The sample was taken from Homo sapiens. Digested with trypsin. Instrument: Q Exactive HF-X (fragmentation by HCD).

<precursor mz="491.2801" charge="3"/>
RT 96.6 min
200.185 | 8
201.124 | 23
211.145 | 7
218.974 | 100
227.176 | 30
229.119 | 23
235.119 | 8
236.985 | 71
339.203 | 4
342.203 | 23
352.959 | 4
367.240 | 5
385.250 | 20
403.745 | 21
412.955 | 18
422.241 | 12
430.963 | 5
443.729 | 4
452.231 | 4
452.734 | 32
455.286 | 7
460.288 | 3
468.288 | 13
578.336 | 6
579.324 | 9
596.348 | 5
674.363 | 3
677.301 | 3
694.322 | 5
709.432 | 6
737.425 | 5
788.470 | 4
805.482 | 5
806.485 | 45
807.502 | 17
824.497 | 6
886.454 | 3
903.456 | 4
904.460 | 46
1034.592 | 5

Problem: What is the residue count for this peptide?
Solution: 12 residues long.

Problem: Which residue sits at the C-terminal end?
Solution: Lysine, i.e. K.

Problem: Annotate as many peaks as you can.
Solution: 385.250 y3+, 694.322 y5+, 904.460 y7+, 452.734 y7++, 227.176 b2+, 455.286 b4+, 367.240 y3-H2O+, 468.288 y4-H3PO4+, 596.348 y5-H3PO4+, 677.301 y5-NH3+, 709.432 y6-H3PO4+, 806.485 y7-H3PO4+, 886.454 y7-H2O+, 403.745 y7-H3PO4++, 443.729 y7-H2O++, 460.288 y8-H3PO4++, 1034.592 y9-H3PO4+, 201.124 internal-LD-CO, 211.145 internal-IP, 229.119 internal-LD, 235.119 internal-PH, 339.203 internal-PLQ, 342.203 internal-LLD

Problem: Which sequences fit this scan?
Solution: LLLDIPLQT(ph)PHK(+4)
Reliability: 99%